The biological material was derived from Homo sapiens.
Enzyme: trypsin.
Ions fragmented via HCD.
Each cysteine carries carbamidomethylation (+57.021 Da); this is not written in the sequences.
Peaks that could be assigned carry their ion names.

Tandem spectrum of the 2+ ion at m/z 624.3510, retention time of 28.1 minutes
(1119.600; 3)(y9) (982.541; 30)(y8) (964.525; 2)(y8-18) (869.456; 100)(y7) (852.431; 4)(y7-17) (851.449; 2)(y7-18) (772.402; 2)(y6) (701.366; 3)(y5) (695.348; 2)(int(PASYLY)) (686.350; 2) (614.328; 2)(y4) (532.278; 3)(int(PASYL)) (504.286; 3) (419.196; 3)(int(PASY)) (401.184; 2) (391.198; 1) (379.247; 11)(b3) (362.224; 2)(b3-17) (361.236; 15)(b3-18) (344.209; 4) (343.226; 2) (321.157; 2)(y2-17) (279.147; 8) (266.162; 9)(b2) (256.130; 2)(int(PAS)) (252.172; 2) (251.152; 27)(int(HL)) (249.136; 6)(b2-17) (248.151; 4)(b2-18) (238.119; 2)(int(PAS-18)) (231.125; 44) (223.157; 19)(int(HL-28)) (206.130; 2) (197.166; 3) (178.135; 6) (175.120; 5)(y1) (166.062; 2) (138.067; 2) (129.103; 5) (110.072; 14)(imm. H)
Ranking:
1) KHLPASYLYR (prob. 99%)
Calculated monoisotopic mass: 1246.6822 Da | Error: +4.2 ppm | Intensity explained: 76% | Backbone bonds with an ion: 7 of 9 | From protein: Raftlin-2 (RFTN2, Q52LD8) | Organism: Homo sapiens | Order not fixed by the main ion series: Y7-Y9